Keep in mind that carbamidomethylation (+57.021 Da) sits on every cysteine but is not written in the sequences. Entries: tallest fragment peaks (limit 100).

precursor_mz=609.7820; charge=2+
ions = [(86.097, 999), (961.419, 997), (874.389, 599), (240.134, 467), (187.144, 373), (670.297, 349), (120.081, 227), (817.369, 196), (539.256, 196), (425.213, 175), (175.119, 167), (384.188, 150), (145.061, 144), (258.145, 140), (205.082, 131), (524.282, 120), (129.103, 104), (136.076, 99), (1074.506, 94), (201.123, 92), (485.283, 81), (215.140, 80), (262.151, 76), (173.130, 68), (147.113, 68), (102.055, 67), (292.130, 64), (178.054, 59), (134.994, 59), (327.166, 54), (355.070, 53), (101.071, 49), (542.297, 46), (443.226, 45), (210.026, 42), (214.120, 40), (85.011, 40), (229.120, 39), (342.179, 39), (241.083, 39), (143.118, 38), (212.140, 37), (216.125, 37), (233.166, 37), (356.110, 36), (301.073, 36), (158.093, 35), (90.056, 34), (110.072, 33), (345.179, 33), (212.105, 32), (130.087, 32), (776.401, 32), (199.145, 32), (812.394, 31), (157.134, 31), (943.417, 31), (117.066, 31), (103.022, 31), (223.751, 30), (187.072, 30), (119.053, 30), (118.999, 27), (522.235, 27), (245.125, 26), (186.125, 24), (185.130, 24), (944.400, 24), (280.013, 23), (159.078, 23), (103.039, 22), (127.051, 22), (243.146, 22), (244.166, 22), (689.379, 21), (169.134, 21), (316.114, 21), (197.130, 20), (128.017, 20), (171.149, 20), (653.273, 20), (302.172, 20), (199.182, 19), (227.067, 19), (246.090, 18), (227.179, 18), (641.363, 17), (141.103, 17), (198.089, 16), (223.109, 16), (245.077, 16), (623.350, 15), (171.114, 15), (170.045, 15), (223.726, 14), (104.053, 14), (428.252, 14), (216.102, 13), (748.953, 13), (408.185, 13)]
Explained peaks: y1+ 175.119, y2+ 262.151, y3+ 425.213, y4+ 539.256, y5+ 670.297, y6+ 817.369, y7+ 874.389, y8+ 961.419, y9+ 1074.506, b1+ 145.061, b2+ 258.145, b3+ 345.179, y1-NH3+ 158.093, y2-NH3+ 245.125, y3-NH3+ 408.185, y4-NH3+ 522.235, y5-NH3+ 653.273, y8-H2O+ 943.417, y8-NH3+ 944.400, b2-H2O+ 240.134, b3-H2O+ 327.166, b4-H2O+ 384.188, a1+ 117.066, IS-CO internal 173.130, IS internal 201.123, MN internal 246.090, SGF internal 292.130, imm. L/I 86.097, imm. M 104.053, imm. F 120.081, imm. Y 136.076
Peptide candidates:
* [Carbamyl]-TISGFMNYSR, probability 90%
Modified residues: carbamylation on the N-terminus | Calculated mass: 1217.5499 Da | Explained intensity: 67%

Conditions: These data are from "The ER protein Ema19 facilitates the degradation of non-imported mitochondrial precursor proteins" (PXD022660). The study's record names Chlamydomonas reinhardtii and Saccharomyces cerevisiae. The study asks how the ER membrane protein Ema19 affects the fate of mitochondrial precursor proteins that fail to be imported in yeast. Experimental condition: material: cell lysate; medium: full medium with 2% glucose; extract: GFP-Trap co-immunoprecipitation, on-bead tryptic digest. Proteins were proteolysed with trypsin. MS used: Q Exactive HF. The software merged each recognised isotope cluster into one peak at charge 1.